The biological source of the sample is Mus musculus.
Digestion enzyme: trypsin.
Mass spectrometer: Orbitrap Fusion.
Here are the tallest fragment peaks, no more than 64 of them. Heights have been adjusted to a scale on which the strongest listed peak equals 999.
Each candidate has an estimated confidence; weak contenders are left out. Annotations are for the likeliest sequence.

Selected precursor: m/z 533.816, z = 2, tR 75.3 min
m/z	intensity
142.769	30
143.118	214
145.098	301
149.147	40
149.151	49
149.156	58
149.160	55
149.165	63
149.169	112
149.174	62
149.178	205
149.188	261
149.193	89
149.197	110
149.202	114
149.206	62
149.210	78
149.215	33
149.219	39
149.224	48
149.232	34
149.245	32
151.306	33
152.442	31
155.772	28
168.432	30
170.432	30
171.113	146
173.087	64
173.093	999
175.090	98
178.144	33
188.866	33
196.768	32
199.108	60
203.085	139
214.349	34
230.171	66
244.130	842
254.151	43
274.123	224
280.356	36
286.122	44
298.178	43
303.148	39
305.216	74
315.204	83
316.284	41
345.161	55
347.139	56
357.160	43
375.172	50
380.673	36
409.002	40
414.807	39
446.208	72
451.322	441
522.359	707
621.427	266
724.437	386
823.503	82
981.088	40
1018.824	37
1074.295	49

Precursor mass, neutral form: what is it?
The value is 1065.617 Da, the product of (m/z − 1.00728) and 2.

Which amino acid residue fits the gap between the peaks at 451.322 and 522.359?
Delta = 71.037; match: alanine (A) (residue mass 71.037).

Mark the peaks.
143.118 (internal AV-CO) | 145.098 (a2) | 171.113 (internal AV) | 173.093 (b2) | 175.090 (internal VC-CO) | 203.085 (internal VC) | 244.130 (b3) | 274.123 (internal AVC) | 305.216 (tag ion) | 345.161 (internal AAVC) | 446.208 (b5) | 451.322 (y1) | 522.359 (y2) | 621.427 (y3) | 724.437 (y4) | 823.503 (y5)

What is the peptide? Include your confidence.
TAAVCVAK[+304.2071] [99%]

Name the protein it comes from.
AP-1 complex subunit beta-1 (Ap1b1, O35643), residues 140 to 147; the same sequence is also encoded elsewhere (other genes: 1).